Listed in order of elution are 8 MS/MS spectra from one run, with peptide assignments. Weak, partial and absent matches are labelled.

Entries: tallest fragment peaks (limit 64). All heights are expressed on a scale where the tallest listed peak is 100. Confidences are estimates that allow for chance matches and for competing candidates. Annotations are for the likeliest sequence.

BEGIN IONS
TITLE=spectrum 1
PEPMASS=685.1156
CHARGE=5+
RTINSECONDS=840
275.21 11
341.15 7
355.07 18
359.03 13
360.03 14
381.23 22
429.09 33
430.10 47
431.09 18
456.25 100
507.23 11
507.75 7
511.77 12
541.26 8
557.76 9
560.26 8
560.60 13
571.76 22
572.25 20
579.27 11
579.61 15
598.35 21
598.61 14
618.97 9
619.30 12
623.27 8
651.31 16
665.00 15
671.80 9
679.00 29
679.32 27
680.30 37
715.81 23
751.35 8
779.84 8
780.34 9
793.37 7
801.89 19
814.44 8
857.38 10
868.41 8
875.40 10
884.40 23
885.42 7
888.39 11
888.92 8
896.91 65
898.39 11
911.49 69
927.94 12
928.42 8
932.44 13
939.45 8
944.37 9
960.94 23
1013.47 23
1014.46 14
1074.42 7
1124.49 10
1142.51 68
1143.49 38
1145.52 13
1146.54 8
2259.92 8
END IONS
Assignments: -
Peptide call: not identified

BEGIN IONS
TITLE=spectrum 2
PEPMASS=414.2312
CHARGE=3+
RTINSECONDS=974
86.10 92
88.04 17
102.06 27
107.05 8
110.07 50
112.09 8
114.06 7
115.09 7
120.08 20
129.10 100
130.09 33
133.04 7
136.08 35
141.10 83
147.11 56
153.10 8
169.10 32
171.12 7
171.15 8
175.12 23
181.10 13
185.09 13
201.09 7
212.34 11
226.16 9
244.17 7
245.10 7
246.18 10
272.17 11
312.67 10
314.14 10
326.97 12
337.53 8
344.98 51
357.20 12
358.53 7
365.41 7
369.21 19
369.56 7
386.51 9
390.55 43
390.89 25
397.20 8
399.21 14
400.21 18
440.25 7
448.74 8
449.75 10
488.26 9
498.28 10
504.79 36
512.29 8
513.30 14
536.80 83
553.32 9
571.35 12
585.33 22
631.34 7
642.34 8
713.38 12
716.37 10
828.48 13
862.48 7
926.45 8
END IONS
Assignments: 147.11 y1 +K, 246.18 y2 +V, 571.35 y5 +PEV, 828.48 y7 +EK, 488.26 y8 2+ +M[Oxidation], 536.80 y9 2+ +P, 585.33 y10 2+ +P, 390.55 y10 3+, 169.10 b2 +AP, 129.10 y1-H2O, 130.09 y1-NH3, 504.79 y9-CH4SO 2+, 553.32 y10-CH4SO 2+, 141.10 a2, 102.06 imm. E
Peptide call: APPM[Oxidation]EKPEVVK - firm, 98%
Molecular formula: C55H93N13O17S; Bond coverage: 7 of 10; Protein match: Small ribosomal subunit protein uS19 (RPS15, P62841); Residues whose order the peaks leave open: E5-K6, P7-V9

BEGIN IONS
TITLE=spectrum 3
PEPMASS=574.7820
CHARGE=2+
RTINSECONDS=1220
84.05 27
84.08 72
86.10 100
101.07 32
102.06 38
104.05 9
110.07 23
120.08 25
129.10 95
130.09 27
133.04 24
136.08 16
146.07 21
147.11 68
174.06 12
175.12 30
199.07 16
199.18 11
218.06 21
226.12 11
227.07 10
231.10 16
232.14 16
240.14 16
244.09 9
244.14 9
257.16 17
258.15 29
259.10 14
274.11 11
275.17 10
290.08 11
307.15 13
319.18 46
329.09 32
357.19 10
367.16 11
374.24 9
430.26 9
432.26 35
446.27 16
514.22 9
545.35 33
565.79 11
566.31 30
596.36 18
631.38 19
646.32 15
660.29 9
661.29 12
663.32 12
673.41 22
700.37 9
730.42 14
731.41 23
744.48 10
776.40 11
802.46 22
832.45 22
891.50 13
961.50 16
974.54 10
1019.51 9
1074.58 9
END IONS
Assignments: 175.12 y1 +R, 232.14 y2 +G, 319.18 y3 +S, 432.26 y4 +L, 545.35 y5 +L, 673.41 y6 +Q, 802.46 y7 +E, 1019.51 y9 +GC[Carbamidomethyl], 329.09 b3-H2O, 102.06 a1, 240.14 int LSG-H2O, 258.15 int LSG, 84.05 imm. E-H2O, 86.10 imm. L/I, 101.07 imm. Q, 133.04 imm. C(cam)
Peptide call: EGC[Carbamidomethyl]EQLLSGR - firm, 99%
Molecular formula: C45H77N15O18S; Bond coverage: 8 of 9; Protein match: LIM and cysteine-rich domains protein 1 (LMCD1, Q9NZU5); Residues whose order the peaks leave open: G2-C3

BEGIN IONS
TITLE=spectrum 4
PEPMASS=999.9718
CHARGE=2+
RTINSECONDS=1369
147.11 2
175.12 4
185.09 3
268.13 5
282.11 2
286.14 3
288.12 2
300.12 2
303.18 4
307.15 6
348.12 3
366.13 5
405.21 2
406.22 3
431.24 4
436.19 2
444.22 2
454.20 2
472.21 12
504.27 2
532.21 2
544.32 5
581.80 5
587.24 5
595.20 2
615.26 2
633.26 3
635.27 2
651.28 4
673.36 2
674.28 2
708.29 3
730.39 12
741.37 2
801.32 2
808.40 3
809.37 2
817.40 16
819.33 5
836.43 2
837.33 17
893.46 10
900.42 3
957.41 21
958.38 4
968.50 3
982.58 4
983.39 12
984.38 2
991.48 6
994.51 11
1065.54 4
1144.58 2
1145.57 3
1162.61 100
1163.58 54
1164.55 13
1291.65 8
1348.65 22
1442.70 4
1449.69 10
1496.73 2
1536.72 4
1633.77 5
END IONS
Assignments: 175.12 y1 +R, 303.18 y2 +Q, 431.24 y3 +Q, 544.32 y4 +L, 673.36 y5 +E, 730.39 y6 +G, 893.46 y7 +Y, 994.51 y8 +T, 1065.54 y9 +A, 1162.61 y10 +P, 581.80 y10 2+, 1291.65 y11 +E, 1348.65 y12 +G, 1449.69 y13 +T, 1536.72 y14 +S, 1633.77 y15 +P, 817.40 y15 2+, 366.13 b3 +YSD, 651.28 b6 +PST, 708.29 b7 +G, 837.33 b8 +E, 1144.58 y10-H2O, 1145.57 y10-NH3, 808.40 y15-H2O 2+, 348.12 b3-H2O, 532.21 b5-H2O, 633.26 b6-H2O, 819.33 b8-H2O, 185.09 int PS, 268.13 int PST-H2O, 286.14 int PST, 288.12 int TGE, 472.21 int PSTGE
Peptide call: YSDPSTGEPATYGELQQR - firm, 99%
Molecular formula: C85H127N23O33; Bond coverage: 15 of 17; Protein match: Plectin (PLEC, Q15149); Residues whose order the peaks leave open: Y1-D3

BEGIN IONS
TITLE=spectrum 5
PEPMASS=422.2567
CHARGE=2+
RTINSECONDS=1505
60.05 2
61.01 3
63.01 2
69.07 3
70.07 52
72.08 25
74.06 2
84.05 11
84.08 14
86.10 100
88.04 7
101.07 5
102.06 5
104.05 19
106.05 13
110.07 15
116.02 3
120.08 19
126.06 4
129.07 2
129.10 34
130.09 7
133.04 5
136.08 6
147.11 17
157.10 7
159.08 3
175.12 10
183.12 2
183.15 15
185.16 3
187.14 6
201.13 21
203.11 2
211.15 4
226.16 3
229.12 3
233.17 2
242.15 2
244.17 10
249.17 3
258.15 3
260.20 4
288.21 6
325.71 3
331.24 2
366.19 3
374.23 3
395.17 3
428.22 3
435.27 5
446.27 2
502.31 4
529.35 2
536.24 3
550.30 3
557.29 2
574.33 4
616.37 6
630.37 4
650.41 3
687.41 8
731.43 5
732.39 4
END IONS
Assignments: 147.11 y1 +K, 260.20 y2 +L, 331.24 y3 +A, 446.27 y4 +D, 574.33 y5 +Q, 687.41 y6 +I, 157.10 b2 +GV, 130.09 y1-NH3, 557.29 y5-NH3, 129.10 a2, 428.22 int IQDA, 72.08 imm. V, 84.05 imm. Q-NH3, 84.08 imm. K-NH3, 86.10 imm. L/I, 88.04 imm. D, 101.07 imm. Q
Peptide call: GVIQDALK - good, 90%
Molecular formula: C37H66N10O12; Bond coverage: 6 of 7; Protein match: Kinectin (KTN1, Q86UP2); Residues whose order the peaks leave open: G1-V2

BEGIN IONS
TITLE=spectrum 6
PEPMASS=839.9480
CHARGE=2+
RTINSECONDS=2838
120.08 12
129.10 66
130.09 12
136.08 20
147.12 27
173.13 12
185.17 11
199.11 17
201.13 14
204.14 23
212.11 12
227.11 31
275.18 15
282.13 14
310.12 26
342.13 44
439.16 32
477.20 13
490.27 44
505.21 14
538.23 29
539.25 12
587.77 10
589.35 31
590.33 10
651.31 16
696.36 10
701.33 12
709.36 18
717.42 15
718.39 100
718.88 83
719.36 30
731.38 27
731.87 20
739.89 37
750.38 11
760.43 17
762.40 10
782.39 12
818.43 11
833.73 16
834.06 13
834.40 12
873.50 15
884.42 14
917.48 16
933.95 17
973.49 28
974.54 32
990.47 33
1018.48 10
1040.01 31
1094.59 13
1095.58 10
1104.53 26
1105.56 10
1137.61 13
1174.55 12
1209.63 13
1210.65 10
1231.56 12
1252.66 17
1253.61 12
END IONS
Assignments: 147.12 y1 +K, 204.14 y2 +G, 275.18 y3 +A, 490.27 y5 +SQ, 589.35 y6 +V, 760.43 y7 +K[Carbamyl], 1252.66 y11, 739.89 y13 2+ +PE, 201.13 b2 +LS, 129.10 y1-H2O, 130.09 y1-NH3, 731.38 y13-NH3 2+, 173.13 a2, 136.08 imm. Y
Peptide call: LSPEDYTLK[Carbamyl]VSQAGK - fair, 70% / something unlisted - speculative, 30%

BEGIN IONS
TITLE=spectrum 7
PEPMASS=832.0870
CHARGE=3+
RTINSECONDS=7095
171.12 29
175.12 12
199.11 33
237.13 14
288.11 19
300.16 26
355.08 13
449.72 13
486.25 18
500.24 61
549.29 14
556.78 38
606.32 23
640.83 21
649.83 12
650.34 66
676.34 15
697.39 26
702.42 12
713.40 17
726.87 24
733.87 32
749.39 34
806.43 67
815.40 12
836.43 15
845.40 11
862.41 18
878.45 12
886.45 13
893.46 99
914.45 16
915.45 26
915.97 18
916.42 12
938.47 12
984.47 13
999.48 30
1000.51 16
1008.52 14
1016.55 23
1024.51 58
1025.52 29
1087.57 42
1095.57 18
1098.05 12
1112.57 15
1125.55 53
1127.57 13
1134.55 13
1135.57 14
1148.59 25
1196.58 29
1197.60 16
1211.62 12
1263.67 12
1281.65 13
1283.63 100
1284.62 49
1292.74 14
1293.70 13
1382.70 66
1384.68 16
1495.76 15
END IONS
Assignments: 175.12 y1 +R, 549.29 y4 +TC[Carbamidomethyl]L, 650.34 y5 +T, 806.43 y7 +GV, 893.46 y8 +S, 1024.51 y9 +M, 1125.55 y10 +T, 1196.58 y11 +A, 1283.63 y12 +S, 1382.70 y13 +V, 1495.76 y14 +L, 1098.05 y20 2+, 1148.59 y21 2+ +T, 199.11 b2 +TP, 300.16 b3 +T, 862.41 b8, 999.48 b9 +H, 500.24 b9 2+, 1112.57 b10 +L, 556.78 b10 2+, 1211.62 b11 +V, 606.32 b11 2+, 649.83 b12 2+ +S, 1281.65 b12-NH3, 640.83 b12-H2O 2+, 676.34 b13-H2O 2+, 726.87 b14-H2O 2+, 914.45 b18-NH3 2+, 171.12 a2
Peptide call: TPTYGDLNHLVSATMSGVTTC[Carbamidomethyl]LR - firm, 99%
Molecular formula: C105H172N30O36S2; Bond coverage: 14 of 22; Residues whose order the peaks leave open: T1-P2, Y4-N8, G17-V18, T20-L22

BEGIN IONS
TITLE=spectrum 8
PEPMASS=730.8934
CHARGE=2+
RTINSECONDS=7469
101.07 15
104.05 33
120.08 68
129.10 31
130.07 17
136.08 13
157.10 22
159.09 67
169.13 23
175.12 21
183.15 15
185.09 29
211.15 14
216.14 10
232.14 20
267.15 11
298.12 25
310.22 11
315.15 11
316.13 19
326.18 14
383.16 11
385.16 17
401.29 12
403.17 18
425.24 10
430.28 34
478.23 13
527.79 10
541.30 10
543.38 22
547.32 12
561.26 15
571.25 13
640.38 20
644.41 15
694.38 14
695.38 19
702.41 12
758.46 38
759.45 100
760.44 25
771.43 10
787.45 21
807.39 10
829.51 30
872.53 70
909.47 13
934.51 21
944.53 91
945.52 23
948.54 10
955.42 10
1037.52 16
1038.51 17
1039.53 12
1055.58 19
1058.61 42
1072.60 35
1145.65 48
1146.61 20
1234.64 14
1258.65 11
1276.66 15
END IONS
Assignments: 175.12 y1 +R, 401.29 y3 +IL, 702.41 y6 +SVD, 759.45 y7 +G, 872.53 y8 +I, 1058.61 y9 +W, 1145.65 y10 +S, 1276.66 y11 +M, 185.09 b2 +SP, 316.13 b3 +M, 403.17 b4 +S, 1258.65 y11-H2O, 298.12 b3-H2O, 385.16 b4-H2O, 571.25 b5-H2O, 157.10 a2, 104.05 imm. M, 159.09 imm. W
Peptide call: SPMSWIGSVDILR - firm, 99%
Molecular formula: C65H105N17O19S; Bond coverage: 8 of 12; Protein match: Protein-glutamine gamma-glutamyltransferase 2 (TGM2, P21980); Residues whose order the peaks leave open: S1-P2, S8-D10

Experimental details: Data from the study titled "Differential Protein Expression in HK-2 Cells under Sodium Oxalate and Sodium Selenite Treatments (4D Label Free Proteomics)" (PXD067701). Derived from Homo sapiens. The sample: strain: HK-2; material: cells; treatment: sodium oxalate. The digesting enzyme was trypsin. Mass spectrometer: Q Exactive. Fragmentation method: HCD.